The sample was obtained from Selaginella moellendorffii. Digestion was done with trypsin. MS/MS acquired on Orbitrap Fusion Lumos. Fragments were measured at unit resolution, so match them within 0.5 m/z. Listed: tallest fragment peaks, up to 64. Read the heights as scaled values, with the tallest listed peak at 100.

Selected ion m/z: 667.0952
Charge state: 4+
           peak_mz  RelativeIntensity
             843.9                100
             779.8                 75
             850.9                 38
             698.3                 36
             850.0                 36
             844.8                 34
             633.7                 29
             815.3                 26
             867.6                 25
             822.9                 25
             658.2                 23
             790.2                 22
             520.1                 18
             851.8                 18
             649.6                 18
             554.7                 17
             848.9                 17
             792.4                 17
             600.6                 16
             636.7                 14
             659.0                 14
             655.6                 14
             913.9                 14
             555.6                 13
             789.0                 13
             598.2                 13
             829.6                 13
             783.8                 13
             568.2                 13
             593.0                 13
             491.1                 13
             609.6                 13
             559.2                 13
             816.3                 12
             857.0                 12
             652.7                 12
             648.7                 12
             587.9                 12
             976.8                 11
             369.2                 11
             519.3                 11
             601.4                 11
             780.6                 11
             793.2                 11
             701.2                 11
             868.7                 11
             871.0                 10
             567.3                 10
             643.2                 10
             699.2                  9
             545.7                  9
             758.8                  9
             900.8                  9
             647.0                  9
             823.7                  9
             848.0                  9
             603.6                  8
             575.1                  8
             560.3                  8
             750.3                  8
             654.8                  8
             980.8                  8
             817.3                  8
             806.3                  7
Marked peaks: 519.3 -> b10++, 698.3 -> y12++, 779.8 -> y13++, 843.9 -> y15++
Best hit: AFVHVPSEIGAYEAEEIGVEHLLR (firm)
Modifications: none
Molecular formula: C121H185N31O37
Calculated mass: 2664.3548 Da
Matched intensity: 21%
Backbone bonds with an ion: 4 of 23
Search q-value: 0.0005
Source protein: MPN domain-containing protein (SELMODRAFT_174670, D8RVI1)
Location: 163-186
Precursor neutral mass: 2664.352 Da
Order taken from the database: A1-I9, E13-R24